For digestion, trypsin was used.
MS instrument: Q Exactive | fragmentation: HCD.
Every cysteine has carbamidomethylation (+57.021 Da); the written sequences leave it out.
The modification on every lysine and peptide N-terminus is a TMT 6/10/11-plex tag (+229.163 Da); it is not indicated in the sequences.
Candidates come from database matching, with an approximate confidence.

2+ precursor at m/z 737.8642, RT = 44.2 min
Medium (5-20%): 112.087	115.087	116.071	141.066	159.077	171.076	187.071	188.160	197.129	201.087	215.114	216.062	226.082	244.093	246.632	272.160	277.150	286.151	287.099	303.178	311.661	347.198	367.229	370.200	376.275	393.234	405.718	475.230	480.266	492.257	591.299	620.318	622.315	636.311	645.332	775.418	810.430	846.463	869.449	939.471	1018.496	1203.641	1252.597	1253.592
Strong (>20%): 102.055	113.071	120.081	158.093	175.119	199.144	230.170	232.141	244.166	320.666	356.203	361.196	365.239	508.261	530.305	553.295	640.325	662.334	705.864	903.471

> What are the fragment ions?
imm. E (102.055), imm. R-NH3 (112.087), imm. F (120.081), y1-NH3+ (158.093), y1+ (175.119), y2-NH3+ (215.114), cleaved tag (230.170), y2+ (232.141), a1+ (365.239), b1+ (393.234), y9-H2O++ (475.230), a2+ (480.266), b2+ (508.261), b3-CH4SO+ (591.299), y6+ (636.311), b4-CH4SO+ (662.334), prec-CH4SO++ (705.864), b5-CH4SO+ (775.418), b6-CH4SO+ (846.463), y9-CH4SO+ (903.471), y10-CH4SO+ (1018.496)

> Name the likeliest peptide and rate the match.
1. YDM[Oxidation]ALAGFEGR	95%

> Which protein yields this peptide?
Kelch repeat and BTB domain-containing protein 13 (Kbtbd13, Q8C828), residues 249 to 259.